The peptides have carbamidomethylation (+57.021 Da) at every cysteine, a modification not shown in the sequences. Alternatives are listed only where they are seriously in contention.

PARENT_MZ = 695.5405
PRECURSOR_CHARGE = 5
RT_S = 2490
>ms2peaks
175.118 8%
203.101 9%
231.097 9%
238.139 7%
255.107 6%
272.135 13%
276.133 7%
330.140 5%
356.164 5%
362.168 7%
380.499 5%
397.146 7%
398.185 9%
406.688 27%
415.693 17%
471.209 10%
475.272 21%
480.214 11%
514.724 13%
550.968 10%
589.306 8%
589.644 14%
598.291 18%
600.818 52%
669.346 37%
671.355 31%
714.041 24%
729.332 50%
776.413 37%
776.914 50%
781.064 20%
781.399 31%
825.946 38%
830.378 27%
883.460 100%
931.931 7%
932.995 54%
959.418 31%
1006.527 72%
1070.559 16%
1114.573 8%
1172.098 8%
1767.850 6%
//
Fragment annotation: {"y1": 175.118, "y4": 475.272, "y4^2+": 238.139, "y11^2+": 600.818, "y12^2+": 669.346, "y14^2+": 776.413, "y15^2+": 825.946, "y15^3+": 550.968, "y16^2+": 883.460, "y16^3+": 589.306, "y17^2+": 932.995, "y18^2+": 1006.527, "y18^3+": 671.355, "y20^2+": 1070.559, "y20^3+": 714.041, "y23^3+": 781.064, "b2": 272.135, "b6": 598.291, "b7": 729.332, "b8": 830.378, "b8^2+": 415.693, "b9": 959.418, "b9^2+": 480.214, "b2-17": 255.107, "b7-18^2+": 356.164, "b8-18^2+": 406.688, "b9-18^2+": 471.209, "b10-18^2+": 514.724, "internal TE-28": 203.101, "internal TE": 231.097, "internal GAF": 276.133, "internal FVD": 362.168, "y16^3+ iso1": 589.644, "y14^2+ iso1": 776.914, "y23^3+ iso1": 781.399}
Sequences that fit:
- DRPAGTMTESSGGSGAFVDVTLHPEVTLADGSRR [0.90]
Modifications: none; Chemical formula: C144H233N45O53S; Calculated mass: 3472.6641 Da; Precursor mass error: +0.6 ppm; Protein's organism: Mycolicibacterium smegmatis; Measured neutral mass: 3472.666 Da

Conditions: Organism of origin: Mycolicibacterium smegmatis. Experimental condition: material: cells; genotype: CarD-FLAG; treatment: anhydrotetracycline induction; dose: 1 ng/mL anhydrotetracycline; time: stationary phase (24 h); medium: Middlebrook 7H9 with 0.2% glycerol and 0.05% Tween 80; extract: anti-FLAG immunoprecipitation eluate. enzyme=trypsin. The measurements used Orbitrap Fusion Lumos as the mass spectrometer and HCD for fragmentation.